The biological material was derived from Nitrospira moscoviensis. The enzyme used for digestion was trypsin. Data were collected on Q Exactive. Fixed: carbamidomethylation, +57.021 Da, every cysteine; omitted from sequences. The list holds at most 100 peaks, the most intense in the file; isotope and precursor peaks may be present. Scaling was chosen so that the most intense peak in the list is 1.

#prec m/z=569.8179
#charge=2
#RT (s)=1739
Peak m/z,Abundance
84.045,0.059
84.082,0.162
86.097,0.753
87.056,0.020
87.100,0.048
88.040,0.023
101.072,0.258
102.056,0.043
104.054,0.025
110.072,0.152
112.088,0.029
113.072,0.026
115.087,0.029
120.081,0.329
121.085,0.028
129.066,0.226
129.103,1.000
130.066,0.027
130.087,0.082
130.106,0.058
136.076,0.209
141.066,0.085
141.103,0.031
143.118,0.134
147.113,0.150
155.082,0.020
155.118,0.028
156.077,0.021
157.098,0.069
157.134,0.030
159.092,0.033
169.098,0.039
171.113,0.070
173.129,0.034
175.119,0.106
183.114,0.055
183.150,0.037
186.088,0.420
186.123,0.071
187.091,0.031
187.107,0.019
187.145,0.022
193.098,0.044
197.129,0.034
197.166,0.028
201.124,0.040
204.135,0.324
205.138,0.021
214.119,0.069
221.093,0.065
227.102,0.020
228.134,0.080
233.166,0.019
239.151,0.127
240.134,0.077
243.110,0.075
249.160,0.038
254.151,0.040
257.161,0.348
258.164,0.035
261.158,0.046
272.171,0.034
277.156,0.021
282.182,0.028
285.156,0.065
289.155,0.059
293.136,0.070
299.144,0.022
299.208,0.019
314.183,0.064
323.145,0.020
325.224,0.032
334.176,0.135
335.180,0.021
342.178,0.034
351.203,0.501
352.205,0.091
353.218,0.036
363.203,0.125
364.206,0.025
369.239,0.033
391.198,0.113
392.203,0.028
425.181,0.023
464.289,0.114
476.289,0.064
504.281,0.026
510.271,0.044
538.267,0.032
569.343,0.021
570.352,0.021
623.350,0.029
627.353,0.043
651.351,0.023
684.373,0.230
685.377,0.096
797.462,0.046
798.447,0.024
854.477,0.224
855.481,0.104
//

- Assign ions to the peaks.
  147.11 y1
204.14 y2
351.20 y3
464.29 y4
627.35 y5
684.37 y6
797.46 y7
854.48 y8
129.07 b2
186.09 b3
285.16 b4
342.18 b5
129.10 y1-H2O
130.09 y1-NH3
186.12 y2-H2O
187.11 y2-NH3
334.18 y3-NH3
101.07 a2
257.16 a4
314.18 a5
143.12 internal GI-CO
157.10 internal GV
171.11 internal GI
193.10 internal GY-CO
214.12 internal GVG
221.09 internal GY
228.13 internal AGV
233.17 internal IF-CO
249.16 internal YI-CO
261.16 internal IF
277.16 internal YI
391.20 internal GIGY
84.08 imm K-NH3
86.10 imm L/I
120.08 imm F
136.08 imm Y
87.10 imm L/I M+1
121.09 imm F M+1
130.11 y1-H2O M+1
187.09 b3 M+1
205.14 y2 M+1
258.16 a4 M+1
335.18 y3-NH3 M+1
352.21 y3 M+1
392.20 internal GIGY M+1
685.38 y6 M+1
855.48 y8 M+1

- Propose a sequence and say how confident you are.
  GAGVGIGYIFGK [high]

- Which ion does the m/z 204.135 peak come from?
  The identity of the m/z 204.135 peak is y2: the last 2 residues (GK), charge 1+.

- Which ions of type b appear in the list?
  b2, b3, b4 and b5.